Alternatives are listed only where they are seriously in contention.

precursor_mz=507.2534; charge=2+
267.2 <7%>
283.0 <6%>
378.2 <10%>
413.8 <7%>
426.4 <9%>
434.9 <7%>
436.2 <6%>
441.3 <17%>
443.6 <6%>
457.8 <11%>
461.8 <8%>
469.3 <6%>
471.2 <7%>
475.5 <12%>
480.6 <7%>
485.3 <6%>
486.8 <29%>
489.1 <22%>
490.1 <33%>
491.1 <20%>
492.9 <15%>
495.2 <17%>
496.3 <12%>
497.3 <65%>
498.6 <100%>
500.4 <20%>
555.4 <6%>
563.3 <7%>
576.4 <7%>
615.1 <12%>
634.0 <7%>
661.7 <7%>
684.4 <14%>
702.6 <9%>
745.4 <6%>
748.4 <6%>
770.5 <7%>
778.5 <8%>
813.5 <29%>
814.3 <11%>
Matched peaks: 441.3 (y3 +PYR(+6.02)), 684.4 (y6 +GGE), 813.5 (y7 +E), 457.8 (y8(2+) +T), 555.4 (b6-18), 498.6 (p-18(2+)), 814.3 (y7 isotope)
Call: VTEGGEPYR(+6.02), 99%
Mods: a heavy SILAC label on R9
Molecular formula: C37[13C]6H66N12O16
Precursor mass error: +0.1 ppm
Backbone bonds with an ion: 4 of 8
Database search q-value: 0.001
Source protein: Neutral alpha-glucosidase AB (GANAB, Q14697)
Position in protein: 270-278
Order not fixed by the main ion series: G4-E6, P7-R9

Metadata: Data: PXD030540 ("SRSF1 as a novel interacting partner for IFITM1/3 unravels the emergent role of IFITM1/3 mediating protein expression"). The sample was prepared from Homo sapiens. Sample details: strain: SiHa; material: cell lysate streptavidin pull-down eluate; time: 24 h after transfection; extract: streptavidin affinity purification; silac mix: SBP-IFITM1 pull-down vs SBP-empty vector pull-down. Digested with trypsin. Mass spectrometer: LTQ Orbitrap Elite. Fragmentation method: CID. Fragment m/z values are accurate only to about 0.5.